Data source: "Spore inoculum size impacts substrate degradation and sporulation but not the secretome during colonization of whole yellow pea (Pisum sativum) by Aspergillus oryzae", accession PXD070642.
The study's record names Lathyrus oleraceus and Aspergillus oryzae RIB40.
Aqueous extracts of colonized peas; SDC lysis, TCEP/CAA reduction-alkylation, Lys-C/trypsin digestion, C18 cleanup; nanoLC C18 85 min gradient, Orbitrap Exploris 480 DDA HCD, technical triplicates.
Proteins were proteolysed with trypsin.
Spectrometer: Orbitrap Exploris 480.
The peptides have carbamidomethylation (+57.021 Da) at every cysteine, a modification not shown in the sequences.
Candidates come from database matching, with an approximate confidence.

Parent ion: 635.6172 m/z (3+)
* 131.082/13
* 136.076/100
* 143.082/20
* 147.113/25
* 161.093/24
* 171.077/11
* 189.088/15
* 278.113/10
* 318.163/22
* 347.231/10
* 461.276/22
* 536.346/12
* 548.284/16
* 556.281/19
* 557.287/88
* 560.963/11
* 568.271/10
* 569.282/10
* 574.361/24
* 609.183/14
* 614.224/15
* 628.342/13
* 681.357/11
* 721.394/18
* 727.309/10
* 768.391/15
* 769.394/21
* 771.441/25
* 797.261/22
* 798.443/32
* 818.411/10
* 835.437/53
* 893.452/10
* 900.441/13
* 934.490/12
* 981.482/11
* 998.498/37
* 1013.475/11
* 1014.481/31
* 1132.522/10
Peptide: N(deam)M(ox)HDVIGNDGTVPSEFR
Confidence: outside chance, 30%
Observed mass: 1903.830 Da
Annotation: 318.163 is y5(2+); 614.224 is b5; 727.309 is b6; 818.411 is y7-NH3; 835.437 is y7